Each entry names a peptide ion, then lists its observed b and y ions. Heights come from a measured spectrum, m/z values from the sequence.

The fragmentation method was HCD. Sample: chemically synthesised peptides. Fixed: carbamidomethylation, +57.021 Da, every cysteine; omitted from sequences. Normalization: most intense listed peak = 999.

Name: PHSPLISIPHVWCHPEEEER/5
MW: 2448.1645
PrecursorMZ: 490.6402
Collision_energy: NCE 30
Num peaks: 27
175.119 50 y1
235.119 689 b2
304.162 70 y2
322.151 130 b3
394.675 310 y6^2+
419.204 80 b4
433.204 30 y3
463.204 40 y7^2+
503.218 200 y11^3+
532.288 490 b5
535.569 999 y12^3+
543.219 60 y8^2+
562.247 70 y4
573.263 50 y13^3+
602.274 90 y14^3+
636.259 110 y9^2+
639.969 60 y15^3+
685.793 300 y10^2+
691.289 60 y5
754.323 180 y11^2+
788.342 310 y6
802.849 500 y12^2+
902.907 30 y14^2+
925.401 60 y7
1085.432 50 y8
1271.511 90 y9
1370.579 40 y10

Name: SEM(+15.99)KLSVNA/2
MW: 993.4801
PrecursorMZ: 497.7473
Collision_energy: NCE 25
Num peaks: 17
204.098 929 y2
217.082 889 b2
303.166 100 y3
364.117 180 b3
389.710 80 y7^2+
390.198 100 y4
396.202 80 b7^2+
453.223 480 b8^2+
454.231 290 y8^2+
492.212 120 b4
503.282 60 y5
605.296 280 b5
631.377 240 y6
692.328 300 b6
778.413 999 y7
791.397 759 b7
905.440 80 b8

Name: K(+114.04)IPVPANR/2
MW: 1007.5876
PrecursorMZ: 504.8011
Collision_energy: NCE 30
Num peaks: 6
175.119 20 y1
327.190 20 y6^2+
356.229 120 b2
457.252 120 y4
653.373 999 y6
766.457 20 y7

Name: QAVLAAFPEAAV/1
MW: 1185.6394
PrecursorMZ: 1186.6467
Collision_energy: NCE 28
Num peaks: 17
200.103 70 b2
260.160 20 y3
299.171 190 b3
412.255 100 b4
483.293 200 b5
486.256 999 y5
554.330 639 b6
633.324 569 y6
701.398 579 b7
704.361 50 y7
775.398 40 y8
798.451 30 b8
888.483 40 y9
927.493 40 b9
987.551 20 y10
998.531 90 b10
1069.568 60 b11

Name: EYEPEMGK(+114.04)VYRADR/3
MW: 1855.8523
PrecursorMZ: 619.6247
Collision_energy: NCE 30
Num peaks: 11
175.119 60 y1
293.113 60 b2
390.212 10 y6^2+
422.156 10 b3
511.281 20 y7^2+
539.791 110 y8^2+
605.311 180 y9^2+
669.833 120 y10^2+
718.359 999 y11^2+
782.880 190 y12^2+
864.412 20 y13^2+

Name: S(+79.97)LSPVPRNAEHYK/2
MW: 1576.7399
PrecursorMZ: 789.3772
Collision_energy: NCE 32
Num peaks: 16
147.113 380 y1
281.090 110 b2
310.176 999 y2
368.122 120 b3
507.759 140 y8^2+
576.278 110 y4
605.820 919 y10^2+
634.793 290 b11^2+
649.336 639 y11^2+
705.878 350 y12^2+
716.324 80 b12^2+
1014.512 589 y8
1113.580 90 y9
1131.519 330 b10
1210.633 310 y10
1268.578 140 b11

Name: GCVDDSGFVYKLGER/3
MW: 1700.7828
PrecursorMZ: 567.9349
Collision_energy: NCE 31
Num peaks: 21
175.119 90 y1
218.059 749 b2
304.162 20 y2
317.128 60 b3
361.183 150 y3
383.216 20 y6^2+
432.751 30 y7^2+
474.267 170 y4
506.285 60 y8^2+
534.795 110 y9^2+
578.311 390 y10^2+
602.362 150 y5
635.825 340 y11^2+
693.338 999 y12^2+
742.873 859 y13^2+
765.425 330 y6
864.494 200 y7
1011.562 50 y8
1068.584 60 y9
1155.616 30 y10
1270.643 20 y11

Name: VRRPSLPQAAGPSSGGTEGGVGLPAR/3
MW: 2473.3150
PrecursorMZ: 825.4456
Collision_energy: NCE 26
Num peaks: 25
175.119 999 y1
343.209 611 y3
412.278 373 b3
467.783 179 b8^2+
503.301 268 b9^2+
513.314 268 y5
538.820 388 b10^2+
567.331 268 b11^2+
671.341 492 y15^2+
699.852 388 y16^2+
726.426 731 y8
810.434 328 b17^2+
874.956 820 b18^2+
883.445 447 y20^2+
903.466 224 b19^2+
1010.022 313 b22^2+
1066.564 775 b23^2+
1070.559 507 y12
1110.080 209 y24^2+
1150.609 581 b25^2+
1157.591 268 y13
1244.623 194 y14
1341.676 283 y15
1398.697 179 y16
1469.734 164 y17